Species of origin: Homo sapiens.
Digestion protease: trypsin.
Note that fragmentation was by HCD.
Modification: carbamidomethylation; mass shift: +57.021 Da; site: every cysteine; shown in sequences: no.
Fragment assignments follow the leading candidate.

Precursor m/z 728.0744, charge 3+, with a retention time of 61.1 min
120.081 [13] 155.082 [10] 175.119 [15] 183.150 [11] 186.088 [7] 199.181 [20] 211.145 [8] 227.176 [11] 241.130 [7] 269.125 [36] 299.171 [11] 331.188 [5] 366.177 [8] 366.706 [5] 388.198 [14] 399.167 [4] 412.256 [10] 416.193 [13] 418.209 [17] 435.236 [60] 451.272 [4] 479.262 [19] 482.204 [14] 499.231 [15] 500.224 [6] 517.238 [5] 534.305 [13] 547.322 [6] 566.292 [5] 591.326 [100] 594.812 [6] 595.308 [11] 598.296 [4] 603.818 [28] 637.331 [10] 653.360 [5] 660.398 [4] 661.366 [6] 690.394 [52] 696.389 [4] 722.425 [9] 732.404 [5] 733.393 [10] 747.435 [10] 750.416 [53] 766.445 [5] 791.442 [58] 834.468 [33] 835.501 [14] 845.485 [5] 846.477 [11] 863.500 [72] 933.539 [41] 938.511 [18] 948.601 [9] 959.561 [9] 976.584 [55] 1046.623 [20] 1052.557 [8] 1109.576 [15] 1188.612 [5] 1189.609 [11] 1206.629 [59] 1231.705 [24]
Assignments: {"591.326": "y5", "863.500": "b9", "435.236": "y3", "1206.629": "y11", "791.442": "y7", "976.584": "b10", "750.416": "b8", "690.394": "y6", "269.125": "PGN internal", "603.818": "y11++", "199.181": "LL-CO internal", "479.262": "b5", "938.511": "y8", "418.209": "y3-NH3", "1109.576": "y10", "175.119": "y1", "835.501": "a9", "534.305": "y4", "120.081": "F immonium", "416.193": "PGNF internal", "1189.609": "y11-NH3", "846.477": "b9-NH3", "595.308": "y11-NH3++", "227.176": "LL internal", "183.150": "a2", "733.393": "b8-NH3", "155.082": "PG internal", "959.561": "b10-NH3", "722.425": "a8", "1052.557": "y9", "211.145": "b2", "366.177": "PPGN internal", "594.812": "y11-H2O++", "661.366": "b7-H2O", "566.292": "PPGNLS internal", "845.485": "b9-H2O", "732.404": "b8-H2O", "1188.612": "y11-H2O", "517.238": "PGNFT internal"}
Likeliest peptide: LPPGNLSALLPGNFTVGVPYR
Conf.: 0.99
Modifications: none
Chemical formula: C102H160N26O27
Theoretical neutral mass: 2181.1946 Da
Error: +3.1 ppm
Matched intensity: 76%
Cleavages seen: 14 of 20
Protein match: Interleukin-27 receptor subunit alpha (IL27RA, Q6UWB1)
Stretches of unproven order: L1-P2, P3-N5, L6-A8, P19-Y20